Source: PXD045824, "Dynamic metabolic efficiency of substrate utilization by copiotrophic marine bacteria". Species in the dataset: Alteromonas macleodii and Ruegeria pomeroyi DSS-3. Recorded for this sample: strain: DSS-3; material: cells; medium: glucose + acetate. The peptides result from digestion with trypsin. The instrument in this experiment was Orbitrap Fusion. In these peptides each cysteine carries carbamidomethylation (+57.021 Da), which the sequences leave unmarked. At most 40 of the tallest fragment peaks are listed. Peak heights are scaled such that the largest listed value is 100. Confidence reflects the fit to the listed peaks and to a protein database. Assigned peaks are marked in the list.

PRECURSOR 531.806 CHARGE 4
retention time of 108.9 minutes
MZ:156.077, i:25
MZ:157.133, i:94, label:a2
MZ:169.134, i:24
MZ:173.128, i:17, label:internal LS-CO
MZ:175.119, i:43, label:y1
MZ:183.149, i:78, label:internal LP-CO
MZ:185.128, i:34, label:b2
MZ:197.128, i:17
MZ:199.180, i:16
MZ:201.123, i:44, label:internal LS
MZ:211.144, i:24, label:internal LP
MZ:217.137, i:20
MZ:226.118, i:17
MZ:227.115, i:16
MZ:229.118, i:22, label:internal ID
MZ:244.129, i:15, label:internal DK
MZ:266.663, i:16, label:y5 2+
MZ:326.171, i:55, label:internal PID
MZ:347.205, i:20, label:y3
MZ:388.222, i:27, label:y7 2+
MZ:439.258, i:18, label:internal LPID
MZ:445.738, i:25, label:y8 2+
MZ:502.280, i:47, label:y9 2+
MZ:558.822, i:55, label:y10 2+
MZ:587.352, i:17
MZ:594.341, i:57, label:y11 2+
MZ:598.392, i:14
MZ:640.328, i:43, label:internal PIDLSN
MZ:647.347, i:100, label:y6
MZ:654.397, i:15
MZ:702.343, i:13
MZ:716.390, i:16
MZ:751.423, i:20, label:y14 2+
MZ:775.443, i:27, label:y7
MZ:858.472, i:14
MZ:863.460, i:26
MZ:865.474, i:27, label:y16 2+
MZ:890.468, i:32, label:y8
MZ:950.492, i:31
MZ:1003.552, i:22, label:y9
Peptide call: ALPIDLSNLALLDKN(deam)GKATR
Match probability: 98%
Modifications: deamidation on N15
Formula: C93H162N26O30
Share of listed intensity explained: 77%
Cleavages seen: 12 of 19
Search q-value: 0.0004
Protein match: Large ribosomal subunit protein uL24 (rplX, Q5LW47)
Species: Ruegeria pomeroyi